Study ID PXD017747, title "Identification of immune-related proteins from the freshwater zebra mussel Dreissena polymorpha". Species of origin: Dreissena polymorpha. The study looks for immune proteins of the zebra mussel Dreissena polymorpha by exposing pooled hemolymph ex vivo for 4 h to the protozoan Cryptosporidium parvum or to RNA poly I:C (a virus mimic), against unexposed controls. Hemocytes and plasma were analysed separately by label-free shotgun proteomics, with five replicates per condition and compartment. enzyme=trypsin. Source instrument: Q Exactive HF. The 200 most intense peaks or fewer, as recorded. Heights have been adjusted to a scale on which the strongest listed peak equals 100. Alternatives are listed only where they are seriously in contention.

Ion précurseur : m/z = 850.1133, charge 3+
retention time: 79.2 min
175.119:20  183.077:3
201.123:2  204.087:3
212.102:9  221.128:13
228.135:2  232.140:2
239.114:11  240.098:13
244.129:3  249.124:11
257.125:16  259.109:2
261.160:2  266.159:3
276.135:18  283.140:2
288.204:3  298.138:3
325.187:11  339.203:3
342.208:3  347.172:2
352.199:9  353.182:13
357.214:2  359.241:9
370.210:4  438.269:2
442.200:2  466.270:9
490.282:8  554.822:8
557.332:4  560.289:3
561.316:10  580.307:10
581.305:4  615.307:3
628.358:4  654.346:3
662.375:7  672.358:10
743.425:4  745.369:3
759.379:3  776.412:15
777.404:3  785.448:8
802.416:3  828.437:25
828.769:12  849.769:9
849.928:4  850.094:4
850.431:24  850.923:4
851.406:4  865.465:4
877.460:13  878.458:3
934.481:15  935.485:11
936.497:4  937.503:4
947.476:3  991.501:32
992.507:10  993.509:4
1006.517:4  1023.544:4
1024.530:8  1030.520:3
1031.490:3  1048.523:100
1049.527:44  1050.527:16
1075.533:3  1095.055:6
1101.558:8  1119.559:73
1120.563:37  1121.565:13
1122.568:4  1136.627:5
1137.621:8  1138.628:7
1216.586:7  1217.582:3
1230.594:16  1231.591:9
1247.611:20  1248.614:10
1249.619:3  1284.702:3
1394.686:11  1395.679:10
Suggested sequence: QQILDKLDSIFQAGGGTNTAMALR
Match confidence: almost certain, 99%
Lower-ranked matches: none
PTMs: none
Formula: C109H182N32O36S
Theoretical neutral mass: 2547.3115 Da
Mass error: +2.6 ppm
Matched intensity: 74%
Protein's organism: Dreissena polymorpha
Neutral mass: 2547.318 Da
Peak identities: 175.119 = y1 | 201.123 = int. SI | 239.114 = b2-18 | 240.098 = b2-17 | 244.129 = int. DK | 257.125 = b2 | 261.160 = int. IF | 276.135 = int. FQ | 288.204 = y2 | 347.172 = int. FQA | 352.199 = b3-18 | 353.182 = b3-17 | 357.214 = int. LDK | 359.241 = y3 | 370.210 = b3 | 466.270 = b4-17 | 490.282 = y4 | 560.289 = y12(2+) | 561.316 = y5 | 580.307 = b5-18 | 581.305 = b5-18 M+1 | 615.307 = y13-18(2+) | 662.375 = y6 | 759.379 = y7-17 | 776.412 = y7 | 877.460 = y8 | 878.458 = y8 M+1 | 934.481 = y9 | 935.485 = y9 M+1 | 937.503 = b8-17 | 991.501 = y10 | 992.507 = y10 M+1 | 993.509 = y10 M+2 | 1023.544 = b9-18 | 1024.530 = b9-17 | 1030.520 = y11-18 | 1031.490 = y11-17 | 1048.523 = y11 | 1049.527 = y11 M+1 | 1050.527 = y11 M+2 | 1101.558 = y12-18 | 1119.559 = y12 | 1120.563 = y12 M+1 | 1121.565 = y12 M+2 | 1122.568 = y12 M+3 | 1136.627 = b10-18 | 1137.621 = b10-17 | 1138.628 = b10-17 M+1 | 1230.594 = y13-17 | 1231.591 = y13-17 M+1 | 1247.611 = y13 | 1248.614 = y13 M+1 | 1249.619 = y13 M+2 | 1284.702 = b11-17 | 1394.686 = y14 | 1395.679 = y14 M+1